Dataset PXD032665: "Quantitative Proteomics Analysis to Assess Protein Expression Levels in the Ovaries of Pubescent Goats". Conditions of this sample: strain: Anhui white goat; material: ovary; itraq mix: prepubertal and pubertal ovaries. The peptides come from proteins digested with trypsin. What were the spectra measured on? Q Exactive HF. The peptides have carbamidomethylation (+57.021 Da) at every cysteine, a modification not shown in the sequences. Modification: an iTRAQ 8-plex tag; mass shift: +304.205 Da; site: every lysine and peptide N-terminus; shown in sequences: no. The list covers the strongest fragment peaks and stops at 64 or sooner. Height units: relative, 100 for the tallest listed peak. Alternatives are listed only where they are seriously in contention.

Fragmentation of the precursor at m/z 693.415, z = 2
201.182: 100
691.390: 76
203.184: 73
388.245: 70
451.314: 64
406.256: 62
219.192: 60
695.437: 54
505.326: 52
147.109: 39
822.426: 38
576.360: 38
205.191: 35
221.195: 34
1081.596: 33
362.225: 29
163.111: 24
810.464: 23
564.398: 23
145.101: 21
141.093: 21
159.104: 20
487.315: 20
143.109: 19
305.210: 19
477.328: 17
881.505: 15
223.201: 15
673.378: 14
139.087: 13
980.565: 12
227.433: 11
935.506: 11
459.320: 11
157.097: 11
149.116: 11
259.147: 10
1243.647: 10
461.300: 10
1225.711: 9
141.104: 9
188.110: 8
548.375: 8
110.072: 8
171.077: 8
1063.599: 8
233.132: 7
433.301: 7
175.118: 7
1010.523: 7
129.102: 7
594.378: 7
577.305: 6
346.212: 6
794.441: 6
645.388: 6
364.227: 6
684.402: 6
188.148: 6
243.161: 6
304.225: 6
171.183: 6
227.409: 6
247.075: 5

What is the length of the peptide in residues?
The peptide is 7 residues long.

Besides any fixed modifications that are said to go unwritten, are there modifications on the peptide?
Yes, list deamidation on N4.

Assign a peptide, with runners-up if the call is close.
* TVAN[Deamidated]MIK	99%

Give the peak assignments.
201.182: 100 ?
691.390: 76 b4
203.184: 73 ?
388.245: 70 ?
451.314: 64 y1
406.256: 62 b1
219.192: 60 ?
695.437: 54 y3
505.326: 52 b2
147.109: 39 ?
822.426: 38 b5
576.360: 38 b3
205.191: 35 ?
221.195: 34 ?
1081.596: 33 ?
362.225: 29 ?
163.111: 24 ?
810.464: 23 y4
564.398: 23 y2
145.101: 21 ?
141.093: 21 ?
159.104: 20 ?
487.315: 20 b2-H2O
143.109: 19 ?
305.210: 19 intact tag
477.328: 17 a2
881.505: 15 y5
223.201: 15 ?
673.378: 14 b4-H2O
139.087: 13 ?
980.565: 12 y6
227.433: 11 ?
935.506: 11 b6
459.320: 11 ?
157.097: 11 ?
149.116: 11 ?
259.147: 10 ?
1243.647: 10 ?
461.300: 10 ?
1225.711: 9 ?
141.104: 9 ?
188.110: 8 ?
548.375: 8 ?
110.072: 8 ?
171.077: 8 ?
1063.599: 8 ?
233.132: 7 ?
433.301: 7 y1-H2O
175.118: 7 ?
1010.523: 7 ?
129.102: 7 ?
594.378: 7 ?
577.305: 6 ?
346.212: 6 ?
794.441: 6 ?
645.388: 6 ?
364.227: 6 ?
684.402: 6 parent-H2O++
188.148: 6 ?
243.161: 6 ?
304.225: 6 ?
171.183: 6 ?
227.409: 6 ?
247.075: 5 ?

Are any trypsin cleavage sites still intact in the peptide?
Zero missed sites.

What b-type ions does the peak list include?
b1, b2, b3, b4, b5 and b6.

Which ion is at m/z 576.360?
m/z 576.360 is b3: the first 3 residues (TVA), charge 1+.